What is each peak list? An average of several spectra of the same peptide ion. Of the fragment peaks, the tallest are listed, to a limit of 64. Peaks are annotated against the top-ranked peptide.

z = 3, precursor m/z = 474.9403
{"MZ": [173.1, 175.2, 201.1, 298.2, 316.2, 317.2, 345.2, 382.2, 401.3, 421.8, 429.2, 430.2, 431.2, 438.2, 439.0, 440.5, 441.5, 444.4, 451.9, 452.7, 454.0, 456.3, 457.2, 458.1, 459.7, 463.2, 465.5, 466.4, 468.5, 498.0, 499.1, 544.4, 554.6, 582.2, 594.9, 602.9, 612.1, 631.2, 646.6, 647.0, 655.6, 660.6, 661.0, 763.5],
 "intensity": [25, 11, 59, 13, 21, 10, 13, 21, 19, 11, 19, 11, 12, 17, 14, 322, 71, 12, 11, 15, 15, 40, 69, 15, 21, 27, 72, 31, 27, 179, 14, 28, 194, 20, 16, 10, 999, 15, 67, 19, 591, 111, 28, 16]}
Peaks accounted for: 440.5 [y8 2+], 498.0 [y9 2+], 554.6 [y10 2+], 612.1 [y11 2+], 655.6 [y12 2+], 201.1 [b2], 316.2 [b3], 544.4 [b5], 173.1 [a2]
Top candidate: ISDLDPALIRPGR, 99%
Molecular formula: C62H107N19O19
Calculated monoisotopic mass: 1421.7991 Da
Explained intensity: 73%
Protein match: 26S proteasome regulatory subunit 4 homolog (mts2, P36612)
Position in protein: 341-353
Residues the ladder does not order: P6-R13

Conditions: The sample was taken from Schizosaccharomyces pombe. The fragmentation method was CID. Fragment tolerance: 0.5 m/z.